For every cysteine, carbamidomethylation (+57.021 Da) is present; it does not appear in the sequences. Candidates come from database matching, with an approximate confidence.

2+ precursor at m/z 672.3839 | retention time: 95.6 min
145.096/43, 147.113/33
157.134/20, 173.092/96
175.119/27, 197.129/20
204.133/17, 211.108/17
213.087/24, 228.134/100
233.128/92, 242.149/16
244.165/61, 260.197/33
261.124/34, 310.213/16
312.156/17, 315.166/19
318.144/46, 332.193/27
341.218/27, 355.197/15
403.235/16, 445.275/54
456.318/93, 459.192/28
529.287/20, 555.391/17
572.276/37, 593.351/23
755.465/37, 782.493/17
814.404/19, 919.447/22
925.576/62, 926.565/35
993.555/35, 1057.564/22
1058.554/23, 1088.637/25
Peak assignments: [(147.113, "y1"), (228.134, "a3"), (242.149, "internal-GLA"), (260.197, "y2"), (310.213, "internal-PVI"), (318.144, "internal-PYG"), (456.318, "y4"), (555.391, "y5"), (593.351, "y11²⁺"), (755.465, "y7"), (925.576, "y9"), (1088.637, "y10")]
Candidate peptides:
* GTPYGLAEVPVIK - almost certain
Mods: none | Molecular formula: C63H102N14O18 | Intensity explained: 36% | Bonds covered: 8 of 12 | Precursor neutral mass: 1342.753 Da

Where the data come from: The sample under study is from Cupriavidus metallidurans CH34. Sample details: medium: Tris-buffered mineral salt medium with sodium gluconate. Proteins were subjected to digestion with trypsin. Fragmentation was carried out by HCD, with Orbitrap Exploris 480 as the instrument.